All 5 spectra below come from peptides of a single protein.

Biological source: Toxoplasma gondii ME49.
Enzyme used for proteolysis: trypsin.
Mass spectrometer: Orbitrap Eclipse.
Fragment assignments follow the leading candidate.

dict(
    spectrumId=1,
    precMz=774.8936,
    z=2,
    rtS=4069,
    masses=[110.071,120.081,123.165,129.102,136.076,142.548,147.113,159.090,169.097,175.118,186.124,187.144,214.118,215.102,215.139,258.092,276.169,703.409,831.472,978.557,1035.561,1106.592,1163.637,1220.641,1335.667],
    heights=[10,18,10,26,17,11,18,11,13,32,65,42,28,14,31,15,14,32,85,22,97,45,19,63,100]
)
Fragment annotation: 175.118 is y1, 276.169 is y2, 703.409 is y7, 831.472 is y9, 1035.561 is y11, 1106.592 is y12, 1163.637 is y13, 1220.641 is y14, 1335.667 is y15, 214.118 is b2, 186.124 is a2, 187.144 is int(LT-CO), 215.102 is int(VD), 215.139 is int(LT), 120.081 is immonium F
Peptide call: NVDGGAGFGAGGLSLTR
Confidence in the match: 99%
Other possibilities: n/a

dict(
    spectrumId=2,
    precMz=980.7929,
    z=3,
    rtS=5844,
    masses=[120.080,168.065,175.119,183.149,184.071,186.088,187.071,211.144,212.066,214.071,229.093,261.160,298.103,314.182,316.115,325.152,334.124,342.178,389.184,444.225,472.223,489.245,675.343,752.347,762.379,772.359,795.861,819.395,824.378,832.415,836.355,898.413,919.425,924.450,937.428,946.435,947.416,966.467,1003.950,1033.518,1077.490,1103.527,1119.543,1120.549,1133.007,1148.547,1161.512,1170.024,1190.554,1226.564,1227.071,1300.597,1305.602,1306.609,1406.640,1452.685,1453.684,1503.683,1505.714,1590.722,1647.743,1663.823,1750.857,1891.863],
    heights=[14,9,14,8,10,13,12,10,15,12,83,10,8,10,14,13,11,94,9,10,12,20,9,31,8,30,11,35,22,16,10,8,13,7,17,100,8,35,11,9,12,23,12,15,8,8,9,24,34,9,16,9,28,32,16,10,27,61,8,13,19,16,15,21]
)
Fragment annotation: 175.119 is y1, 675.343 is y6, 762.379 is y7, 819.395 is y8, 966.467 is y9, 1103.527 is y10, 1190.554 is y11, 1305.602 is y12, 1406.640 is y13, 1503.683 is y14, 752.347 is y14++, 1590.722 is y15, 795.861 is y15++, 1647.743 is y16, 824.378 is y16++, 1891.863 is y18, 946.435 is y18++, 1003.950 is y19++, 1077.490 is y20++, 1170.024 is y22++, 1226.564 is y23++, 229.093 is b2, 342.178 is b3, 489.245 is b4, 937.428 is y18-H2O++, 1133.007 is y21-NH3++, 1161.512 is y22-NH3++, 212.066 is b2-NH3, 325.152 is b3-NH3, 472.223 is b4-NH3, 314.182 is a3, 186.088 is int(GQ), 261.160 is int(LF), 389.184 is int(PFGS), 120.080 is immonium F, 1227.071 is y23++ M+1, 1306.609 is y12 M+1
Peptide call: NNLFIGQFDPFGSPTDSHFGSGNLSER
Confidence in the match: 99%
Other possibilities: n/a
Another precursor seems to contribute: LPSPLFGESLFPAEGNER [z=2] - 211.144 is b2, 772.359 is y7, 919.425 is y8, 1119.543 is y10, 1452.685 is y13

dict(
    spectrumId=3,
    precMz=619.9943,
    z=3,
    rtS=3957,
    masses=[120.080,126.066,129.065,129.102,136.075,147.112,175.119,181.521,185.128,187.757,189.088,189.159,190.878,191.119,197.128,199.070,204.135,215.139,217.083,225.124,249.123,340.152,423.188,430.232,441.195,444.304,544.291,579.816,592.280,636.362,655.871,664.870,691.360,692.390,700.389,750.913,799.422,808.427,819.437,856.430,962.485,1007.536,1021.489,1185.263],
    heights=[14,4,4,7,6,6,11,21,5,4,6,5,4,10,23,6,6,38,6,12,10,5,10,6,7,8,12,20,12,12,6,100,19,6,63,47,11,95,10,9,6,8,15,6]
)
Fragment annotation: 175.119 is y1, 444.304 is y3, 579.816 is y10++, 636.362 is y11++, 664.870 is y12++, 700.389 is y13++, 750.913 is y14++, 808.427 is y15++, 856.430 is y7-NH3, 799.422 is y15-H2O++, 225.124 is b2-H2O, 340.152 is b3-H2O, 441.195 is b4-H2O, 215.139 is a2, 129.065 is int(AG), 185.128 is int(LA), 189.088 is int(DT-CO), 199.070 is int(DT-H2O), 217.083 is int(DT)
Peptide call: EIDTAGLATLQGEDLRR
Confidence in the match: 99%
Other possibilities: n/a

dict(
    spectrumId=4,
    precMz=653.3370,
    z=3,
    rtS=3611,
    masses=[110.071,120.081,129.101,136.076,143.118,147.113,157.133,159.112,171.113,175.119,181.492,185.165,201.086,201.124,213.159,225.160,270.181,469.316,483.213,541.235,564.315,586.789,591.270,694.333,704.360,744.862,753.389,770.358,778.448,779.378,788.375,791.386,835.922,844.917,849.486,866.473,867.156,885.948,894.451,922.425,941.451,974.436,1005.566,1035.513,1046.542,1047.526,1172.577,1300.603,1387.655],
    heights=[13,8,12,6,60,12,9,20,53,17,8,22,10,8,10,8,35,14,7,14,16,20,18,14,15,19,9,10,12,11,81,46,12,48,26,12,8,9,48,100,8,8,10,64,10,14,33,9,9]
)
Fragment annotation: 175.119 is y1, 591.270 is y4, 704.360 is y5, 791.386 is y6, 922.425 is y7, 1035.513 is y8, 1172.577 is y9, 586.789 is y9++, 1387.655 is y11, 694.333 is y11++, 744.862 is y12++, 788.375 is y13++, 844.917 is y14++, 894.451 is y15++, 171.113 is b2, 270.181 is b3, 779.378 is y13-H2O++, 835.922 is y14-H2O++, 885.948 is y15-NH3++, 143.118 is a2, 185.165 is int(VL-CO), 201.124 is int(LS), 213.159 is int(VL), 110.071 is immonium H
Peptide call: AVVLSTSQHIMSLC(+57.02)QQR
Confidence in the match: 99%
Other possibilities: n/a

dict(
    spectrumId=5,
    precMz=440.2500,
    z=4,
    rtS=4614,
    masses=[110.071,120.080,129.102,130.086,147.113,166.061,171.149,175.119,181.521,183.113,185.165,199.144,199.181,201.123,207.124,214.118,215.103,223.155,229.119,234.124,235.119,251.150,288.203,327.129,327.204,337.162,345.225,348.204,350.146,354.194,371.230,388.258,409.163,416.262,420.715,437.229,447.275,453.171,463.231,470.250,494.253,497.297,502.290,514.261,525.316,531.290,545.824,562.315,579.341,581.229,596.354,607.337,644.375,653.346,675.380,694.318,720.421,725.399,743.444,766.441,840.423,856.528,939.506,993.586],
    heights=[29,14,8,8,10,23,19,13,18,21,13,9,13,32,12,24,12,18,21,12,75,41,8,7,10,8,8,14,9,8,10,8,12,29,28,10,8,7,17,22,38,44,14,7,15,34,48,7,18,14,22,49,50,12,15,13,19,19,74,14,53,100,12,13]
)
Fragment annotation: 147.113 is y1, 388.258 is y3, 525.316 is y4, 596.354 is y5, 725.399 is y6, 840.423 is y7, 420.715 is y7++, 470.250 is y8++, 251.150 is b2, 437.229 is b3, 494.253 is b4, 607.337 is b5, 720.421 is b6, 129.102 is y1-H2O, 130.086 is y1-NH3, 371.230 is y3-NH3, 354.194 is y6-H2O++, 223.155 is a2, 579.341 is a5, 337.162 is int(AHQ), 453.171 is int(DEAH), 110.071 is immonium H
Peptide call: IHWGLLVVDEAHQLK
Confidence in the match: 99%
Other possibilities: n/a

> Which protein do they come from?
Chromodomain helicase DNA binding protein CHD1/SWI2/SNF2 (TGME49_258240, S8F110).